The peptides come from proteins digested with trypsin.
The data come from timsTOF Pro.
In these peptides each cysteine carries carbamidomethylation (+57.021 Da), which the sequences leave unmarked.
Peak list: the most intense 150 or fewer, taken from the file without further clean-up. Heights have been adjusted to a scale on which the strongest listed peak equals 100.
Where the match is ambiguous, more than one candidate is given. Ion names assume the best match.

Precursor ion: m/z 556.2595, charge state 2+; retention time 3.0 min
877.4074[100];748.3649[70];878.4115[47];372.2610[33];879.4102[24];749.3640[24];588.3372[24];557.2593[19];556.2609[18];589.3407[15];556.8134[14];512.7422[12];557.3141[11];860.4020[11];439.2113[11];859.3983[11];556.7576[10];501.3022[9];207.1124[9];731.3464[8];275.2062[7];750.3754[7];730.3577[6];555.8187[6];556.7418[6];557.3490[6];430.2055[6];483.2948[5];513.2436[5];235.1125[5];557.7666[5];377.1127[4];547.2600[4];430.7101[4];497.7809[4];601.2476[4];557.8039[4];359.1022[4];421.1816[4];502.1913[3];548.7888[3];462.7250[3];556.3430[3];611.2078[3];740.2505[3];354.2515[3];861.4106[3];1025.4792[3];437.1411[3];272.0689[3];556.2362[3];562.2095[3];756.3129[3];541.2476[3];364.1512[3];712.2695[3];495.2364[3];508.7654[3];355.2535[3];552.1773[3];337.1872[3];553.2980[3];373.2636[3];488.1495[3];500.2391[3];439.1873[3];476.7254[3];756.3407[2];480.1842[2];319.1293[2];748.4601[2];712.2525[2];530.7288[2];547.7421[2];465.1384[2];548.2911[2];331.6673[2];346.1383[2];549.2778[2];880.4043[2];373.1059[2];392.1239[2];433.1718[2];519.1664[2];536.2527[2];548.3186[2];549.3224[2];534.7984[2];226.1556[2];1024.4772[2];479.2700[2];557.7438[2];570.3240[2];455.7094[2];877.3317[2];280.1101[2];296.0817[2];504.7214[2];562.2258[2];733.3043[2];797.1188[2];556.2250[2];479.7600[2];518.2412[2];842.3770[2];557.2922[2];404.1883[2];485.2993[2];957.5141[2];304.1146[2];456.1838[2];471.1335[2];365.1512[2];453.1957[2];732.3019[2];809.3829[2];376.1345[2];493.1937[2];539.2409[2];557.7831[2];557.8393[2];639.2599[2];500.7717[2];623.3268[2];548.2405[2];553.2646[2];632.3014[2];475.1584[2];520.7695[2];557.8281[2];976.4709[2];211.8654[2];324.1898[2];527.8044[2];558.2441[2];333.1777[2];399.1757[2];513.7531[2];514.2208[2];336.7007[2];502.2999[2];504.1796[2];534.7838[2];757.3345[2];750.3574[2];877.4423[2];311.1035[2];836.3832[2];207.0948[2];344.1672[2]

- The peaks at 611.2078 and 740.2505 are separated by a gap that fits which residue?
  For a gap of 129.0427, the match is glutamate (E), with residue mass 129.0426.

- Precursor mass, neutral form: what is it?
  1110.504 Da, where the mass equals 2 times (m/z − 1.00728).

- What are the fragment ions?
  207.11 a2 | 226.16 internal PK | 275.21 y2 | 346.14 b3-H2O | 354.25 y3-H2O | 359.10 internal ECS-H2O | 364.15 b3 | 372.26 y3 | 373.26 y3 13C | 377.11 internal ECS | 430.21 y7-H2O(2+) | 430.71 y7-H2O(2+) 13C | 439.21 y7(2+) | 483.29 y4-H2O | 501.30 y4 | 512.74 y8(2+) | 513.24 y8(2+) 13C | 547.26 p-H2O(2+) | 547.74 p-NH3(2+) | 548.24 p-NH3(2+) 13C | 556.26 p(2+) | 556.76 p(2+) 13C | 570.32 y5-H2O | 588.34 y5 | 589.34 y5 13C | 611.21 b5 | 730.36 y6-H2O | 731.35 y6-NH3 | 740.25 b6 | 748.36 y6 | 749.36 y6 13C | 859.40 y7-H2O | 860.40 y7-H2O 13C | 861.41 y7-H2O 13C2 | 877.41 y7 | 878.41 y7 13C | 879.41 y7 13C2 | 1024.48 y8

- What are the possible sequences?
  SFECSEPKK - almost certain, 99%

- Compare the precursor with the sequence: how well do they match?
  Theory gives m/z 556.2581; the error is then +2.6 ppm.

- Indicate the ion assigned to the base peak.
  The peak at m/z 877.4074 is y7: the last 7 residues (ECSEPKK), charge 1+.